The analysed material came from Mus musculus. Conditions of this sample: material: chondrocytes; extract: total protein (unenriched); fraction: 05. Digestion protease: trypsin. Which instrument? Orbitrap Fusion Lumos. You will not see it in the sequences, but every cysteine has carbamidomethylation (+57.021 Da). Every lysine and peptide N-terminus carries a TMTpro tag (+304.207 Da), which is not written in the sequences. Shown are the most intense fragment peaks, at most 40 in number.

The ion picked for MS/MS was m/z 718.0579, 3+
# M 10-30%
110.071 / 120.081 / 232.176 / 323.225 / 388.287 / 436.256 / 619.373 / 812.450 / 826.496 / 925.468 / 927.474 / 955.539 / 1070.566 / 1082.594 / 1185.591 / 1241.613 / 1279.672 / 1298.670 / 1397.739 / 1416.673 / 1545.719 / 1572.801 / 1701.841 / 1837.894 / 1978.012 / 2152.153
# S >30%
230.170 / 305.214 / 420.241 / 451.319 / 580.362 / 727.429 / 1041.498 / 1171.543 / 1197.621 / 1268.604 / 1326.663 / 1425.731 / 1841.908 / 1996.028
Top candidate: DKDDDEVFEK
Assignment confidence: very high, 99%
Close rivals: none found
Modifications: only the fixed ones; Bond coverage: 8 of 9; Protein match: Eukaryotic translation initiation factor 4 gamma 1 (Eif4g1, Q6NZJ6); Position in protein: 858-867; Species: Mus musculus; Measured neutral mass: 2151.152 Da
Peak identities: 120.081 (F immonium) | 305.214 (cleaved tag) | 420.241 (b1) | 451.319 (y1) | 580.362 (y2) | 727.429 (y3) | 826.496 (y4) | 955.539 (y5) | 1070.566 (y6) | 1082.594 (b4) | 1185.591 (y7) | 1197.621 (b5) | 1298.670 (a6) | 1326.663 (b6) | 1397.739 (a7) | 1425.731 (b7) | 1572.801 (b8) | 1701.841 (b9) | 2152.153 (precursor)